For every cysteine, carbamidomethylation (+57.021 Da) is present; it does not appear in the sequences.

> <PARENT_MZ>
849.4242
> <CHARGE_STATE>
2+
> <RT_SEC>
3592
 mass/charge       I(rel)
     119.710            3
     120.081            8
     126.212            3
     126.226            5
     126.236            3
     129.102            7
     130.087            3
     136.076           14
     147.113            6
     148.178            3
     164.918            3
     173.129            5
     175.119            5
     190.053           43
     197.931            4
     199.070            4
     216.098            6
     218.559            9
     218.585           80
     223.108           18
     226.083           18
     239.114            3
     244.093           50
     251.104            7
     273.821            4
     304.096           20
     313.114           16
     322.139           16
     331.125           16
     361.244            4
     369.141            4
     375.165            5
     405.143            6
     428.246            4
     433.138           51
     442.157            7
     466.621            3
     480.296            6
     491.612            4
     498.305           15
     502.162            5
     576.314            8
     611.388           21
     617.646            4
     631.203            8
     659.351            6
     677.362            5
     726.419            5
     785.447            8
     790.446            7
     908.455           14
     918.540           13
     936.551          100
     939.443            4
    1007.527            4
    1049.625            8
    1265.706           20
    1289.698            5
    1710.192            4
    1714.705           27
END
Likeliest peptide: [+42.0106]-M[+15.9949]NESEIPIDIHTLK (confidence 0.99)
Elemental formula: C73H120N18O26S; Precursor mass error: -0.2 ppm; Protein: CDK5RAP3 protein homolog (CG30291, Q95SK3); Organism: Drosophila melanogaster; Stretches of unproven order: S4-I6, P7-I8, T12-L13
Peak annotations: {"129.102": "y1-H2O", "130.087": "y1-NH3", "147.113": "y1", "190.053": "b1", "216.098": "internal-NE-CO", "226.083": "internal-NE-H2O", "239.114": "internal-HT", "244.093": "internal-NE", "304.096": "b2", "313.114": "internal-NES-H2O", "331.125": "internal-NES", "361.244": "y3", "369.141": "b3-CH4SO", "405.143": "a3", "433.138": "b3", "480.296": "y4-H2O", "498.305": "y4", "502.162": "b4-H2O", "576.314": "internal-PIDIH", "611.388": "y5", "631.203": "b5-H2O", "677.362": "internal-PIDIHT", "726.419": "y6", "918.540": "y8-H2O", "936.551": "y8", "1265.706": "y11"}

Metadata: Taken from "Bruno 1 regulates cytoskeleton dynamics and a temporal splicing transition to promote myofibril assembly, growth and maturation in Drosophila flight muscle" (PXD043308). The biological material was derived from Drosophila melanogaster. Recorded for this sample: material: flight muscle. The proteins underwent trypsin digestion. Which instrument and fragmentation? Q Exactive HF and HCD.